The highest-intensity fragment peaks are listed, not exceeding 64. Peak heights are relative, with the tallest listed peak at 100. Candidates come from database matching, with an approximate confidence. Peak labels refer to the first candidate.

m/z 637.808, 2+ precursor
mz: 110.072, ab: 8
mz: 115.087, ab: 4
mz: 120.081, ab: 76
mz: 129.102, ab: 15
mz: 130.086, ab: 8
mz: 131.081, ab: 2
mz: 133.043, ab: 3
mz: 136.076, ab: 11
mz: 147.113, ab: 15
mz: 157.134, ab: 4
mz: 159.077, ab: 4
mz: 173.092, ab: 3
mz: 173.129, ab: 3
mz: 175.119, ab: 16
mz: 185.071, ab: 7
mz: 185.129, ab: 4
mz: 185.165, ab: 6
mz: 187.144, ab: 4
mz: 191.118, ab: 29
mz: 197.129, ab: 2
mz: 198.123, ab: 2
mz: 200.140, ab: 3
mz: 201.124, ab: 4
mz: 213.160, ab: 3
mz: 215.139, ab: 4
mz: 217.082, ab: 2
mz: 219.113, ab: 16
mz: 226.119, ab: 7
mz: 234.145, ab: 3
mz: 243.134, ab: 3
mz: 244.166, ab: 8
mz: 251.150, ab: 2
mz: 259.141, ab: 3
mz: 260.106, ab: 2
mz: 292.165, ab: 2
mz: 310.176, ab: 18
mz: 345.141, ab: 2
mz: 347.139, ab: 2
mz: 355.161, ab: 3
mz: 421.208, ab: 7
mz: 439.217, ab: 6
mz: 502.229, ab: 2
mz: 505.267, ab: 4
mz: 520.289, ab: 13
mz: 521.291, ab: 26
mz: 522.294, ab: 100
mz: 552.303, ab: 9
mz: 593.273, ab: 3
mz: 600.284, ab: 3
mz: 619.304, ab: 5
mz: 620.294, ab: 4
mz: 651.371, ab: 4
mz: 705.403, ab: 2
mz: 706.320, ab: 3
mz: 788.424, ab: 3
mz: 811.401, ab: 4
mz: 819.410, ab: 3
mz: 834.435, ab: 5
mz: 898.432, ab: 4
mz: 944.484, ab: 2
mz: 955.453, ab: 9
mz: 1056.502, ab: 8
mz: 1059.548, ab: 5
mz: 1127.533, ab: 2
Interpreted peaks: 147.113: y1, 310.176: y2, 439.217: y3, 552.303: y4, 651.371: y5, 811.401: y6, 898.432: y7, 955.453: y8, 1056.502: y9, 1127.533: y10, 219.113: b2, 129.102: y1-H2O, 130.086: y1-NH3, 421.208: y3-H2O, 191.118: a2, 292.165: a3, 131.081: internal TG-CO, 159.077: internal TG, 173.092: internal AT, 185.165: internal VL-CO, 213.160: internal VL, 215.139: internal LE-CO, 243.134: internal LE, 260.106: internal C[+57.0215]V, 347.139: internal SC[+57.0215]V, 502.229: internal C[+57.0215]VLE, 505.267: internal VLEY, 120.081: imm. F, 133.043: imm. C(cam), 136.076: imm. Y
Rank 1: FATGSC[+57.0215]VLEYK
Match confidence: very high
Formula: C57H87N13O18S
Bonds covered: 10 of 10
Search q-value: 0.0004
Precursor neutral mass: 1273.601 Da
Termini: one end was not made by the enzyme
Order not shown by the fragments: none

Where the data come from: Species listed for the study: Spodoptera frugiperda and Trichoplusia ni. Sample details: strain: Sf21; material: cells; extract: tryptic peptides, high pH reversed-phase prefractionated; method: MaxQuant Andromeda peak list, HCD FTMS. Enzymatic digestion was performed using trypsin. Fragment m/z values are singly charged equivalents where a charge could be assigned, and as recorded otherwise.